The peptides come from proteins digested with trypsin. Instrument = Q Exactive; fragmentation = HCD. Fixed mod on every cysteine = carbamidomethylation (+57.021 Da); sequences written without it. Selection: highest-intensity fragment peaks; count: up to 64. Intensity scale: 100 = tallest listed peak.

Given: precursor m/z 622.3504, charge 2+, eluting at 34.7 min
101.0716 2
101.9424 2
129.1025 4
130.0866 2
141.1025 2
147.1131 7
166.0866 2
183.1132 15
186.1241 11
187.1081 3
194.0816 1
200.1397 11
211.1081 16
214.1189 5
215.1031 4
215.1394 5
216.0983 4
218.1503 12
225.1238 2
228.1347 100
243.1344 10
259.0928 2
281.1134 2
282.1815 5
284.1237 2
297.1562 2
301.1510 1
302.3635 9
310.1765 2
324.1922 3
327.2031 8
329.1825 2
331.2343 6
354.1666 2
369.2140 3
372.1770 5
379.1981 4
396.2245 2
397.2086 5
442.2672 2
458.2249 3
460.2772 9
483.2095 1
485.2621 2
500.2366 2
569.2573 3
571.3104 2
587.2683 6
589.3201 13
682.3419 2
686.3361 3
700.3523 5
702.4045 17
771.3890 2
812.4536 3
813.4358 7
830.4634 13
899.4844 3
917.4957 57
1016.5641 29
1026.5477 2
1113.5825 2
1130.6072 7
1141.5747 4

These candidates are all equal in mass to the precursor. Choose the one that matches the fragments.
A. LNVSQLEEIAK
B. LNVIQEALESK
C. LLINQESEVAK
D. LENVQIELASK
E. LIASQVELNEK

A, that is, LNVSQLEEIAK. Match counts for b and y ions: 13 for A, 6 for B, 4 for C, 3 for D and 2 for E.

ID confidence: secure
Fragment matches:
147.1131	y1
218.1503	y2
331.2343	y3
460.2772	y4
589.3201	y5
702.4045	y6
830.4634	y7
917.4957	y8
1016.5641	y9
1130.6072	y10
228.1347	b2
327.2031	b3
1026.5477	b9
129.1025	y1-H2O
130.0866	y1-NH3
442.2672	y4-H2O
571.3104	y5-H2O
812.4536	y7-H2O
813.4358	y7-NH3
899.4844	y8-H2O
1113.5825	y10-NH3
211.1081	b2-NH3
310.1765	b3-NH3
396.2245	b4-H2O
397.2086	b4-NH3
200.1397	a2
186.1241	int(NV-CO)
187.1081	int(VS)
214.1189	int(NV)
215.1394	int(LE-CO)
216.0983	int(SQ)
225.1238	int(LE-H2O)
243.1344	int(LE)
259.0928	int(EE)
301.1510	int(NVS)
329.1825	int(SQL)
354.1666	int(LEE-H2O)
372.1770	int(LEE)
458.2249	int(SQLE)
485.2621	int(LEEI)
500.2366	int(QLEE)
101.0716	imm Q